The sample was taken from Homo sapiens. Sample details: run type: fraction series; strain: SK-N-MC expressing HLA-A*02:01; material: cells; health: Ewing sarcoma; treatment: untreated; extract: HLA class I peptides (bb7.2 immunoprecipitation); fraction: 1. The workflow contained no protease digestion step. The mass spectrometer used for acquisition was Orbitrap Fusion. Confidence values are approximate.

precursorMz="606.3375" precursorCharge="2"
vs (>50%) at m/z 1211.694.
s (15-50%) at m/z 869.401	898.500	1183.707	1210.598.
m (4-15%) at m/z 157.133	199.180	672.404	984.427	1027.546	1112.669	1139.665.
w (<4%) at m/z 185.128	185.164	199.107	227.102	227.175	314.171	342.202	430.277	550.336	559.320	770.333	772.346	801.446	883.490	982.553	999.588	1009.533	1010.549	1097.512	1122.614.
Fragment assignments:
m/z 157.133: a2
m/z 185.128: b2
m/z 314.171: b3
m/z 430.277: y4
m/z 559.320: y5
m/z 672.404: y6
m/z 801.446: y7
m/z 898.500: y8
m/z 1009.533: b9
m/z 1027.546: y9
m/z 1122.614: b10
Ranking:
1) ALEPELEARLA: confident
Modified residues: none
Monoisotopic mass: 1210.6558 Da
Mass error: +3.9 ppm
Matched intensity: 21%
Bonds covered: 8 of 10
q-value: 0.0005
Protein match: Dolichyl-diphosphooligosaccharide--protein glycosyltransferase subunit 1 (RPN1, P04843)
Protein positions: 72-82
Protein's organism: Homo sapiens